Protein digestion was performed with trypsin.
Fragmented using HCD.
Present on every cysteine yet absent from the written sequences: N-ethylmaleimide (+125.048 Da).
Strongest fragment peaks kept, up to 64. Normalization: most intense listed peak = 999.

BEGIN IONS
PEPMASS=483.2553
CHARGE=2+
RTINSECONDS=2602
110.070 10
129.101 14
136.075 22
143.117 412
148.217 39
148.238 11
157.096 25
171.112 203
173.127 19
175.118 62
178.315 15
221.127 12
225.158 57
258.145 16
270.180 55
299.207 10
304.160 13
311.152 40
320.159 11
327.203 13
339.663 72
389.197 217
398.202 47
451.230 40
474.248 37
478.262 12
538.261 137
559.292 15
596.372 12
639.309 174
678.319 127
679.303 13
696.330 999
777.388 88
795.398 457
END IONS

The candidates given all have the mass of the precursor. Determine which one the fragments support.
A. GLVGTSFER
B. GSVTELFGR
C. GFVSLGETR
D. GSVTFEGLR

GLVGTSFER (A). Matching the b and y ions to the spectrum gives 12 for A, 1 for B, 2 for C and 2 for D.

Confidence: confident
Identified fragments: int(VG-CO) 129.101; a(2) 143.117; int(VG) 157.096; b(2) 171.112; y(1) 175.118; int(VGT) 258.145; b(3) 270.180; a(4) 299.207; y(2) 304.160; y(5)-H2O^2 311.152; y(5)^2 320.159; b(4) 327.203; y(6)-H2O^2 339.663; y(7)-H2O^2 389.197; y(7)^2 398.202; y(3) 451.230; precursor-H2O^2 474.248; y(4) 538.261; y(5) 639.309; y(6)-H2O 678.319; y(6)-NH3 679.303; y(6) 696.330; y(7)-H2O 777.388; y(7) 795.398